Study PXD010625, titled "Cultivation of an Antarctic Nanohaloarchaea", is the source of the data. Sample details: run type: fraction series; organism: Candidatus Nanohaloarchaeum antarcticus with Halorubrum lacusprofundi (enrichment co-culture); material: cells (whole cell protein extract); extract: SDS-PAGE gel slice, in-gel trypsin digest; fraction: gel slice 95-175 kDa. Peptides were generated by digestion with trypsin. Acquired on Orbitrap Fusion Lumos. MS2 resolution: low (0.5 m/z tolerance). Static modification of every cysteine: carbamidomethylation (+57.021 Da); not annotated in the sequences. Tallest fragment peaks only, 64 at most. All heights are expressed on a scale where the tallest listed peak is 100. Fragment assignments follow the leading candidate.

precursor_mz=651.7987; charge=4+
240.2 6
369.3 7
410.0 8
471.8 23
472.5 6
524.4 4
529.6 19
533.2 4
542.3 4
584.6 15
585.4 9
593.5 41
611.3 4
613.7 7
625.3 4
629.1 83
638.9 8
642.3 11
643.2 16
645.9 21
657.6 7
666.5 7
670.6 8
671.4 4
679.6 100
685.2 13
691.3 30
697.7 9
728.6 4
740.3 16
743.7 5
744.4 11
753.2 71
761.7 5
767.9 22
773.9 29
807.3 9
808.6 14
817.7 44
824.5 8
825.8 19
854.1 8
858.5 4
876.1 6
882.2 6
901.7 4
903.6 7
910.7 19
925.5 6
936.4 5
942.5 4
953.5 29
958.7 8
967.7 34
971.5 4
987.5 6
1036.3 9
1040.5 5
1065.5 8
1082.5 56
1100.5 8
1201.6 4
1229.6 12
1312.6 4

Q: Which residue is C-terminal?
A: It is arginine (R).

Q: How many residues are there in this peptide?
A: The peptide is 22 residues long.

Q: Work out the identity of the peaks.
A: 666.5 = y5+ | 942.5 = y7+ | 471.8 = y7++ | 529.6 = y8++ | 593.5 = y9++ | 629.1 = y10++ | 679.6 = y11++ | 753.2 = y12++ | 817.7 = y13++ | 882.2 = y14++ | 910.7 = y15++ | 967.7 = y16++ | 1036.3 = y17++ | 691.3 = y17+++ | 740.3 = y18+++ | 773.9 = y19+++ | 825.8 = y21+++ | 971.5 = b9+ | 1100.5 = b10+ | 925.5 = y7-NH3+ | 1040.5 = y8-NH3+ | 808.6 = y13-H2O++ | 369.3 = b4-H2O+ | 824.5 = b8-H2O+ | 953.5 = b9-H2O+ | 1082.5 = b10-H2O+

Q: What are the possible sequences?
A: EGVTFHNGEEFTAQDFEATYRR, 99%

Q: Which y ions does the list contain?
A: y5, y7, y8, y9, y10, y11, y12, y13, y14, y15, y16, y17, y18, y19 and y21.

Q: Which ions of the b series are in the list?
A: b9 and b10.

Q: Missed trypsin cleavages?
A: Total missed: 1 (after R21).

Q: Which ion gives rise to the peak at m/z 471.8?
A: m/z 471.8 is assigned as y7++, that is, the last 7 residues (FEATYRR), charge 2+.